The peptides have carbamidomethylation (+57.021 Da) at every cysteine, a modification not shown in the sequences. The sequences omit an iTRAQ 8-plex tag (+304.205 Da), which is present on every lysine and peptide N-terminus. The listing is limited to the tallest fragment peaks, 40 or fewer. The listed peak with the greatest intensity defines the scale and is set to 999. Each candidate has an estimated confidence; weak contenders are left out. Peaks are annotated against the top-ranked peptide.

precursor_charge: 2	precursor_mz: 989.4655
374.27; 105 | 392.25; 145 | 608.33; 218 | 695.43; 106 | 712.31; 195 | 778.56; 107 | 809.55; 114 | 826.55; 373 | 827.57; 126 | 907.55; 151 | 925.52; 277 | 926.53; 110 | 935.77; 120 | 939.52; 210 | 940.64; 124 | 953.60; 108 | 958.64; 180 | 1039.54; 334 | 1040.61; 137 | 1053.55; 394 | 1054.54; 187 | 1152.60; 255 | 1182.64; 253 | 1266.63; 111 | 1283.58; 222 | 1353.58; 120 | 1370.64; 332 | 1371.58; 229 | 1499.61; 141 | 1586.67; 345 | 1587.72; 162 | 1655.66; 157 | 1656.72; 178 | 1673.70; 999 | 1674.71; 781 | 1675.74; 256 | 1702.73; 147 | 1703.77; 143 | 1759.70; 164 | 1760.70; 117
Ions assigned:
  392.25 b1
  608.33 b3
  695.43 b4
  712.31 y6
  778.56 b5-H2O
  826.55 y7
  827.57 y7 isotope
  907.55 b6-H2O
  925.52 b6
  926.53 b6 isotope
  939.52 y8
  940.64 y8 isotope
  1039.54 b7
  1040.61 b7 isotope
  1053.55 y9
  1054.54 y9 isotope
  1152.60 b8
  1182.64 y10
  1266.63 b9
  1283.58 y11
  1353.58 b10 or y12-NH3
  1370.64 y12
  1371.58 y12 isotope
  1499.61 y13
  1586.67 y14
  1587.72 y14 isotope
  1702.73 b13
  1703.77 b13 isotope
Likeliest peptide: SSESTENINSGYETR
Match confidence: 99%
Not ruled out: none found
Monoisotopic mass: 1976.9230 Da | Precursor mass error: -3.3 ppm | Explained intensity: 63% | Backbone bonds with an ion: 10 of 14 | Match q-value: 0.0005 | Precursor neutral mass: 1976.916 Da | Order not fixed by the main ion series: S10-E13, T14-R15

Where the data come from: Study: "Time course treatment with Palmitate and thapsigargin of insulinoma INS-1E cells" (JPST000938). The sample was sourced from Rattus rattus. Sample conditions: material: INS-1E insulinoma cells; strain: INS-1E. Peptides were produced with trypsin as the protease. Spectra were recorded on LTQ Orbitrap Velos using CID fragmentation. Fragments were measured at unit resolution, so match them within 0.5 m/z.